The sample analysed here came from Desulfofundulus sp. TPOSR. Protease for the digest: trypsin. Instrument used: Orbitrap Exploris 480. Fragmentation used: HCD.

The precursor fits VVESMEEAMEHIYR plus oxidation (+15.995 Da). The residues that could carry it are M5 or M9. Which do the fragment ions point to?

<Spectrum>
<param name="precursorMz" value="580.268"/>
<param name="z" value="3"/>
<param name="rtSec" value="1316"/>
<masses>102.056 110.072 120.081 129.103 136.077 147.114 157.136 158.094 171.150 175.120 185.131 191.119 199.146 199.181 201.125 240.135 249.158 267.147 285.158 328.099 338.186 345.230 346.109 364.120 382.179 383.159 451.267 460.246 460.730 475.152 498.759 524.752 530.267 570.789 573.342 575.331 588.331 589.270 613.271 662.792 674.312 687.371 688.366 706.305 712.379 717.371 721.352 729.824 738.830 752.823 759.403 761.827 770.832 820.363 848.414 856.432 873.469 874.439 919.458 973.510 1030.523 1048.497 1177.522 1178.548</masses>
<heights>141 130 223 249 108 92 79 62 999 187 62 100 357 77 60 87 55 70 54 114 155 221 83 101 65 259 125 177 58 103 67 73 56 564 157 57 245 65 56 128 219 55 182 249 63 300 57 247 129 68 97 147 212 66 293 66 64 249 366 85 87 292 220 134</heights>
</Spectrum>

M5 is the modified position, so the peptide reads VVESM[Oxidation]EEAMEHIYR. On the basis of y6 at 848.414, y7 at 919.458 and y8 at 1048.497, the site that fits is M5, not M9.

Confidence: very high
Assigned peaks: 171.150 a2, 919.458 y7, 199.146 b2, 717.371 y5, 848.414 y6, 1048.497 y8, 706.305 y11++, 588.331 y4, 1177.522 y9, 674.312 y11-CH4SO++, 770.832 y12++, 175.120 y1, 338.186 y2, 761.827 y12-H2O++, 102.056 imm(E), 110.072 imm(H), 738.830 y12-CH4SO++, 662.792 y10++, 451.267 y3, 136.077 imm(Y), 364.120 ESM[Oxidation] internal, 346.109 ESM[Oxidation]-H2O internal, 524.752 y8++, 820.363 y13++, 589.270 y9++, 158.094 y1-NH3